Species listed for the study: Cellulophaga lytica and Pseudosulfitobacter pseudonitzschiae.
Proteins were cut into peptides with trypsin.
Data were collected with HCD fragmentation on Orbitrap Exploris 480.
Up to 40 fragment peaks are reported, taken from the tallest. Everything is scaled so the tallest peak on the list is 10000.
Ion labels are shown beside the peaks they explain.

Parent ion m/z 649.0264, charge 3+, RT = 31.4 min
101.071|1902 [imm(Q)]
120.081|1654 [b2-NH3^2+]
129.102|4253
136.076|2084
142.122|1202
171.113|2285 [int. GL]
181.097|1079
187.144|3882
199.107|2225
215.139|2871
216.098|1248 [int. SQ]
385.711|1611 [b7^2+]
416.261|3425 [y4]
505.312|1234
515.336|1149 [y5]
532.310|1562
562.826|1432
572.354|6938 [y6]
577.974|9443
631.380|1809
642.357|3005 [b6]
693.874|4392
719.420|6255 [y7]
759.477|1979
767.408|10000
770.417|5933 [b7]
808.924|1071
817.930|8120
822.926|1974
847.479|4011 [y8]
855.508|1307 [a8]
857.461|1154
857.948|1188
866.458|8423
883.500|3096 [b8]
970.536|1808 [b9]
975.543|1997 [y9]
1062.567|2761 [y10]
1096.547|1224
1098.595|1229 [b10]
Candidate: VRTVGEQLSQQFGVGLAR (confidence 99%)
Calculated mass: 1944.0541 Da | Precursor error: +1.7 ppm | Bonds covered: 9 of 17 | Organism: Cellulophaga lytica | Observed mass: 1944.057 Da | Order not fixed by the main ion series: V1-E6, G15-R18